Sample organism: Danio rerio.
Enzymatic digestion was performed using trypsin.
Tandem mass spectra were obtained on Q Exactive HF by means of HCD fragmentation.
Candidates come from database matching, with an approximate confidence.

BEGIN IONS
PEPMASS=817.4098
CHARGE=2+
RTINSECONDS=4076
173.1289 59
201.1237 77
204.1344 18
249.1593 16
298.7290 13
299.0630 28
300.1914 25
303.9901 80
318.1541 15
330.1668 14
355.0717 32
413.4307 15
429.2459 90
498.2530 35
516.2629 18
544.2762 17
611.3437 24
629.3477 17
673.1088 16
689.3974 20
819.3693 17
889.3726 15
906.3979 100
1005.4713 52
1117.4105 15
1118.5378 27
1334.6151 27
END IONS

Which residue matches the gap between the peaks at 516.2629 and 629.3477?
Difference 113.0848, in line with leucine or isoleucine (L/I) (residue mass 113.0841).

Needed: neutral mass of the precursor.
A neutral mass of 1632.805 Da follows from (m/z − 1.00728) × 2.

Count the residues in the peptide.
The peptide is 15 residues long.

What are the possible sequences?
SIVTDLVSQM[+15.9949]DPQGK
Certainty: 0.99

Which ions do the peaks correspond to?
y2	204.1344
y4	429.2459
y5	544.2762
y7	819.3693
y8	906.3979
y9	1005.4713
y10	1118.5378
y12	1334.6151
b2	201.1237
b3	300.1914
b5	516.2629
b6	629.3477
y8-NH3	889.3726
b5-H2O	498.2530
b6-H2O	611.3437
a2	173.1289
internal TDL	330.1668

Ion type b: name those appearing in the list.
b2, b3, b5 and b6.